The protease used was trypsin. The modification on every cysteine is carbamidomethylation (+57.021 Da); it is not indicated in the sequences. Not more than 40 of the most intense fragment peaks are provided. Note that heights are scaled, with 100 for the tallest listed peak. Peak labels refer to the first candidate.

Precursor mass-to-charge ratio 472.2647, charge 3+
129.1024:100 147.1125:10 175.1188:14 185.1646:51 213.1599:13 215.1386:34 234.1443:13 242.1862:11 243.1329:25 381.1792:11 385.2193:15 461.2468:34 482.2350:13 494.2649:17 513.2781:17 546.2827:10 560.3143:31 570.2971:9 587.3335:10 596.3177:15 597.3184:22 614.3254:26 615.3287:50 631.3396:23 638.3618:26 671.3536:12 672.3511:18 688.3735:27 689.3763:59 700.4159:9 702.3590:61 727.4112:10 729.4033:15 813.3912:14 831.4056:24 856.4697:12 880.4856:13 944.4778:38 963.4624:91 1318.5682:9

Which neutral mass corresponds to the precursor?
1413.772 Da, obtained as 3 × (m/z − 1.00728).

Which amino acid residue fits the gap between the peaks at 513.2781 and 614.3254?
The peaks are 101.0473 apart, matching threonine (T) with residue mass 101.0477.

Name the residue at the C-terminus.
Arginine, i.e. R.

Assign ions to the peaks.
m/z 175.1188: y1
m/z 461.2468: y4
m/z 560.3143: y5
m/z 688.3735: y6
m/z 385.2193: b3
m/z 513.2781: b4
m/z 614.3254: b5
m/z 727.4112: b6
m/z 671.3536: y6-17
m/z 596.3177: b5-18

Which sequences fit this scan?
RLDQTIQVSAQR - secure

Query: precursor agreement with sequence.
Error +2.4 ppm vs. calculated m/z 472.2636.

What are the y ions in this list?
y1, y4, y5 and y6.

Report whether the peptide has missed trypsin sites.
The peptide has 1, after R1.